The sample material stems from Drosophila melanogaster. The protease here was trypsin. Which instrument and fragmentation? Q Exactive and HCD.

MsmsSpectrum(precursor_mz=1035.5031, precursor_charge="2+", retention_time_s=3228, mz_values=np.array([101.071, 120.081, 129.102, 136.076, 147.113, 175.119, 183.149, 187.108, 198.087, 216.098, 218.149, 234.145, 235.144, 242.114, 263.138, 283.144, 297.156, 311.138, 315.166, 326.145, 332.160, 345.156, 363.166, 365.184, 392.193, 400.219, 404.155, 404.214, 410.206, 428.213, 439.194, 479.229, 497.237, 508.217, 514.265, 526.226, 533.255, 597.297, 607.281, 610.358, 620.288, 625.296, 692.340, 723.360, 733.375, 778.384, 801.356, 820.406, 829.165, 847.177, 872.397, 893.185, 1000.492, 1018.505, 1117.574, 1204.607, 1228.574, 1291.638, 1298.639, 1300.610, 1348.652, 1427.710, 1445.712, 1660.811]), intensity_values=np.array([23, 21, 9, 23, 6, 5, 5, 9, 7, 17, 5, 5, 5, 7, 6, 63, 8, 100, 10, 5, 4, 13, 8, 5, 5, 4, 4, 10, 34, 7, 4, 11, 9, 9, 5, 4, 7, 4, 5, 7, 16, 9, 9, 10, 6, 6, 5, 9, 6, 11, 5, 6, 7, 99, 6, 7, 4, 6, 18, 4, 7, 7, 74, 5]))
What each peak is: 311.138 [b(2)], 1018.505 [y(10)], 1445.712 [y(15)], 283.144 [a(2)], 410.206 [b(3)], 136.076 [immonium Y], 101.071 [immonium Q], 120.081 [immonium F], 216.098 [int(SQ)], 620.288 [y(6)], 479.229 [b(4)-H2O], 315.166 [int(VSQ)], 723.360 [y(15)^2+], 404.214 [y(4)], 820.406 [y(8)], 497.237 [b(4)], 187.108 [int(VS)], 129.102 [y(1)-H2O], 625.296 [b(5)], 297.156 [int(VSQ-H2O)], 1348.652 [y(14)], 242.114 [int(PGS)], 1204.607 [y(12)], 1000.492 [y(10)-H2O], 1427.710 [y(15)-H2O], 198.087 [int(SQ-H2O)], 533.255 [y(5)], 428.213 [int(PGSSV)], 147.113 [y(1)], 733.375 [y(7)], 778.384 [y(16)-H2O^2+], 1291.638 [y(13)], 1117.574 [y(11)], 263.138 [int(YV)], 392.193 [b(3)-H2O], 1660.811 [y(17)], 218.149 [y(2)], 235.144 [int(YV-CO)], 607.281 [b(5)-H2O]
Call: FYVSQPGSSVPTSLSEGEAK
Est. probability: 99%
Formula: C91H140N22O33 | Theoretical neutral mass: 2068.9953 Da | Intensity explained: 81% | Bonds covered: 16 of 19 | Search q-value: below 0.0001 | Order not shown by the fragments: F1-Y2, P11-T12, G17-E18